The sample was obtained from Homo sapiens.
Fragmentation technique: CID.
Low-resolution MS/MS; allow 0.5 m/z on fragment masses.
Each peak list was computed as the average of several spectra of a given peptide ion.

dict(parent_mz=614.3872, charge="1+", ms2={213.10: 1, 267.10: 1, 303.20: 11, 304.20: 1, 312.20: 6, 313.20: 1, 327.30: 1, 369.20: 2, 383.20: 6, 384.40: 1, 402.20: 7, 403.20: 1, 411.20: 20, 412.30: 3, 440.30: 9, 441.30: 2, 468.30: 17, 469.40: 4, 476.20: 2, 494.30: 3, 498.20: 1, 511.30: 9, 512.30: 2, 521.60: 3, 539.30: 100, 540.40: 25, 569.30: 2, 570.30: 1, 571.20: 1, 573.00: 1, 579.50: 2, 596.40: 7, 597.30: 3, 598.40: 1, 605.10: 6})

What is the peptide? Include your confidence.
1) LVVVGAG (almost certain)

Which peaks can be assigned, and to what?
303.20,y4
402.20,y5
403.20,y5 iso1
411.20,b4
412.30,b4 iso1
440.30,a5
468.30,b5
469.40,b5 iso1
511.30,a6
539.30,b6
540.40,b6 iso1

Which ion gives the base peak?
Ion: b6. m/z: 539.30. Corresponds to the first 6 residues (LVVVGA), charge 1+.

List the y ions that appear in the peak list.
y4 and y5.

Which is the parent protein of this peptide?
GTPase HRas (HRAS, P01112), residues 6 to 12 (other genes whose proteins hold it: 2).

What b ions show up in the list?
b4, b5 and b6.